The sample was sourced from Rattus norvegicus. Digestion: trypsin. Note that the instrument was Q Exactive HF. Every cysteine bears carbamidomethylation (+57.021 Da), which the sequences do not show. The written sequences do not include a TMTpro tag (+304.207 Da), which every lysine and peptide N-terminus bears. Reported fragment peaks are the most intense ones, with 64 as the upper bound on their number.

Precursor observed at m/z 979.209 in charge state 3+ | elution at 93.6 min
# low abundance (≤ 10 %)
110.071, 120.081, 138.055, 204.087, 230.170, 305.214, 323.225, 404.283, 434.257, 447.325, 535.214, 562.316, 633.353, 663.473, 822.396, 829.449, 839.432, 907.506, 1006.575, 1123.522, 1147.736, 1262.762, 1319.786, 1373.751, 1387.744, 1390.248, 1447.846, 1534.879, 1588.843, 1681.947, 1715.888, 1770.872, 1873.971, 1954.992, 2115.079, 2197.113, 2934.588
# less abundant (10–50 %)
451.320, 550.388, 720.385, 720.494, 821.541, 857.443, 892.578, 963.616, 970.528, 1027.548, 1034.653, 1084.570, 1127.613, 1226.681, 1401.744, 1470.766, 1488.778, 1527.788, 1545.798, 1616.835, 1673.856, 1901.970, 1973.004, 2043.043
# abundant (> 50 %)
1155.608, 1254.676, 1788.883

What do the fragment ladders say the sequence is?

At charge 3+, a precursor m/z of 979.209 gives a neutral mass of 2934.605 Da.

y fragments, read from the C-terminus, starting with one water and one proton (19.018):
y1 451.320: +432.302 = K(+304.21)
y2 550.388: +99.068 = V
y3 663.473: +113.085 = L/I
y4 720.494: +57.021 = G
y5 821.541: +101.047 = T
y6 892.578: +71.037 = A
y7 963.616: +71.038 = A
y8 1034.653: +71.037 = A
y9 1147.736: +113.083 = L/I
y10 1262.762: +115.026 = a gap consistent with D
y11 1319.786: +57.024 = G
y 1447.846: +128.060 = tentatively Q, or A + G, order unknown
y 1534.879: +87.033 = S
y 1681.947: +147.068 = F
From the final y ion to the whole peptide (MH+): 1253.67 = an unresolved gap

b series, reading in from the N-terminus, initial value a proton (1.007):
b1 434.257: +433.250 = E with the terminal +304.21
b2 562.316: +128.059 = Q
b3 633.353: +71.037 = A
b4 720.385: +87.032 = S
b5 857.443: +137.058 = H
b6 970.528: +113.085 = L/I
b7 1027.548: +57.020 = G
b8 1084.570: +57.022 = G
b9 1155.608: +71.038 = A
b10 1254.676: +99.068 = V
b11 1401.744: +147.068 = F
b12 1488.778: +87.034 = S
b13 1545.798: +57.020 = G
b14 1616.835: +71.037 = A
b15 1673.856: +57.021 = G
b16 1788.883: +115.027 = a gap consistent with D
b17 1901.970: +113.087 = L/I
b18 1973.004: +71.034 = A
b20 2115.079: +142.075 = a gap consistent with A + A

From these steps alone: EQASHLGGAVFSGAG<gap 115.027>LAAATGLVK. Read L as L or I.

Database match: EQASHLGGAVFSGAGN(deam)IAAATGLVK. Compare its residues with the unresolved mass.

115.027 = N(deam) (calculated 115.027)
Total: 2934.606 Da calculated, 2934.605 Da from the precursor.

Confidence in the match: near certain, 99%
What each peak is:
m/z 1788.883: b16
m/z 1155.608: b9
m/z 1254.676: b10
m/z 451.320: y1
m/z 1973.004: b18
m/z 1084.570: b8
m/z 857.443: b5
m/z 720.494: y4
m/z 821.541: y5
m/z 1901.970: b17
m/z 1401.744: b11
m/z 892.578: y6
m/z 963.616: y7
m/z 1034.653: y8
m/z 970.528: b6
m/z 550.388: y2
m/z 1616.835: b14
m/z 720.385: b4
m/z 1226.681: a10
m/z 1027.548: b7
m/z 1545.798: b13
m/z 1470.766: b12-H2O
m/z 1127.613: a9
m/z 1488.778: b12
m/z 1527.788: b13-H2O
m/z 1673.856: b15
m/z 829.449: a5
m/z 1873.971: a17
m/z 663.473: y3
m/z 110.071: immonium H
m/z 1770.872: b16-H2O
m/z 839.432: b5-H2O
m/z 1319.786: y11
m/z 1373.751: a11
m/z 2115.079: b20
m/z 120.081: immonium F
m/z 633.353: b3
m/z 1147.736: y9
m/z 1954.992: b18-H2O
m/z 1534.879: y14
m/z 1588.843: a14
m/z 305.214: intact tag
m/z 1447.846: y13
m/z 1681.947: y15
m/z 434.257: b1
m/z 562.316: b2
m/z 1262.762: y10